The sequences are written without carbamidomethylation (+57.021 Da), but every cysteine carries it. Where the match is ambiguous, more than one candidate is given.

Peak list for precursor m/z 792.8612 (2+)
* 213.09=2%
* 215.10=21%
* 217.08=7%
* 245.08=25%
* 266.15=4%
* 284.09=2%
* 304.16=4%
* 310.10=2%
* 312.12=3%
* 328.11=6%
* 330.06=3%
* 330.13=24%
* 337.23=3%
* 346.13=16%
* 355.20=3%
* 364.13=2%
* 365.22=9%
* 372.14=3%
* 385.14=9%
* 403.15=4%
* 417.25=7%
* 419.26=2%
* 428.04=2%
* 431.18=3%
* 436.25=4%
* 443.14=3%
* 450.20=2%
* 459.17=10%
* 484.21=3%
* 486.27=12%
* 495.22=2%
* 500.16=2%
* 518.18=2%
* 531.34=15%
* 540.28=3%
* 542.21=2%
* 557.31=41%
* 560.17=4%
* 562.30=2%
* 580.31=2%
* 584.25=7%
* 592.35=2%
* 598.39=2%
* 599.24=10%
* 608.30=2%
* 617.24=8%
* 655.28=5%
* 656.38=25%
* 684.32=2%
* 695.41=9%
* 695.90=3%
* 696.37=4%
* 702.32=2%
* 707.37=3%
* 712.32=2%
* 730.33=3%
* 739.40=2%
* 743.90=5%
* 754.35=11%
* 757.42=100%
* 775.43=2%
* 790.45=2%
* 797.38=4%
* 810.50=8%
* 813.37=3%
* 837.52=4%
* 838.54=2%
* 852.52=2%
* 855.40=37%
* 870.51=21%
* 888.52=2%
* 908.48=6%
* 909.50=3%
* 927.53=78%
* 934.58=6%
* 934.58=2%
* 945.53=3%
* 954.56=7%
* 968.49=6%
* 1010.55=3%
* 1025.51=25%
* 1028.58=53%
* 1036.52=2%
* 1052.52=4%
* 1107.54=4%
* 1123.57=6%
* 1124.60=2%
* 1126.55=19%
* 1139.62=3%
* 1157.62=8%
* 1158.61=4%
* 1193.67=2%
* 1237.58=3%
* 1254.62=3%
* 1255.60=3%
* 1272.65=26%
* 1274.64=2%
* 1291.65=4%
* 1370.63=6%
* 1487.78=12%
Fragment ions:
y7-H3PO4 757.42
y9-H3PO4 927.53
y10-H3PO4 1028.58
y5-H3PO4 557.31
y7 855.40
y12-H3PO4 1272.65
int. DE 245.08
y9 1025.51
y6-H3PO4 656.38
b3 330.13
b2 215.10
y8-H3PO4 870.51
y10 1126.55
int. DET 346.13
y4-H3PO4 486.27
y6 754.35
b4 459.17
b6-H2O 599.24
b6 617.24
y11-H3PO4 1157.62
y4 584.25
int. DE-CO 217.08
y3 417.25
int. DET-H2O 328.11
y12 1370.63
y8 968.49
y5 655.28
y2 304.16
int. DETG 403.15
a4 431.18
y11 1255.60
b8-H2O 813.37
y11-H2O 1237.58
b3-H2O 312.12
b7 730.33
b7-H2O 712.32
b5-H2O 542.21
Rank 1: DVDETGITVAS[Phospho]LER
ID confidence: high
Molecular formula: C62H106N17O29P
Monoisotopic mass: 1583.7080 Da
Cleavages seen: 11 of 13
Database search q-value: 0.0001
Precursor neutral mass: 1583.708 Da
Order taken from the database: D1-V2, E13-R14

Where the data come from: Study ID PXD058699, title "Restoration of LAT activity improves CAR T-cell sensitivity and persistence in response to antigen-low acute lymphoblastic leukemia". Species: Homo sapiens. Digest: trypsin. Acquired on Q Exactive HF-X. Multiply charged fragments may be listed at their singly charged m/z, since the data were charge-deconvoluted.